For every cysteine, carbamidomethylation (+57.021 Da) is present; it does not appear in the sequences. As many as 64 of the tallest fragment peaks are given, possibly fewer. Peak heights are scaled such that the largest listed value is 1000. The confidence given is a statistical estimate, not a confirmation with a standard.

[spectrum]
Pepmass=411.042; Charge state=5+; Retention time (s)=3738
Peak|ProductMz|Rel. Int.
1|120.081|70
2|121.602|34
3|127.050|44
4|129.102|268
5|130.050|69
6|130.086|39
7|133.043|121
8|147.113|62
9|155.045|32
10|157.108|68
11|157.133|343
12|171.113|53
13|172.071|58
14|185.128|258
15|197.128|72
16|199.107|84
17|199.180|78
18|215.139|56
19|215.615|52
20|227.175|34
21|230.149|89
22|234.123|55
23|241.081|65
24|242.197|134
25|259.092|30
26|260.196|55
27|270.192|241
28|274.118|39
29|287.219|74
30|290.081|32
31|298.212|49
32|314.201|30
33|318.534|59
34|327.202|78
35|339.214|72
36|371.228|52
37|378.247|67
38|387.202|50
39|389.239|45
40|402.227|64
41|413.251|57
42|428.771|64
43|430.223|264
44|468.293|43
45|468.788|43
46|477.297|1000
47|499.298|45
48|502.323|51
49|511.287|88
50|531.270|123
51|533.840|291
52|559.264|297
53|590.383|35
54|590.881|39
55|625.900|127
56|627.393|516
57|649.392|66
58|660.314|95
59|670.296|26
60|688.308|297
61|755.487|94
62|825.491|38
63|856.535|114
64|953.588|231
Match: RICEEIAIIPTKPLRNK
P(correct): 0.99
Alternative assignments: none
Mods: only the fixed ones | Explained intensity: 82% | Bond coverage: 12 of 16 | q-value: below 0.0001 | Protein: Small ribosomal subunit protein eS17 (LOC113506555, A0A7E5WY31) | Species: Trichoplusia ni | Precursor neutral mass: 2050.174 Da | Order not shown by the fragments: R1-I2, P13-N16
Fragment ions: y8²⁺ 477.297, y5 627.393, int. IA-CO 157.133, b4 559.264, b5 688.308, y9²⁺ 533.840, y1-H2O 129.102, b3 430.223, int. IA 185.128, b2 270.192, y8 953.588, a2 242.197, y11²⁺ 625.900, a4 531.270, imm. C(cam) 133.043, y7 856.535, a5 660.314, y6 755.487, int. TK 230.149, int. PT 199.107, int. II-CO 199.180, int. PTK 327.202, y6²⁺ 378.247, int. EE-H2O 241.081, a3 402.227, y7²⁺ 428.771, y1 147.113, y8³⁺ 318.534, int. PT-CO 171.113, b3²⁺ 215.615, int. IAI 298.212, y8-H2O²⁺ 468.293, y8-NH3²⁺ 468.788, y1-NH3 130.086, y10²⁺ isotope 590.881, y10²⁺ 590.383, int. II 227.175, int. CE 290.081, y5²⁺ 314.201, int. EE 259.092, b5-H2O 670.296

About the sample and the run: Taxon: Trichoplusia ni. The sample: strain: High Five cells; material: purified recombinant human UBR4/KCMF1/CALM1 complex with copurified insect proteins; extract: HisTrap affinity and size-exclusion purification. Protease: trypsin. Acquisition: HCD on Orbitrap Exploris 480.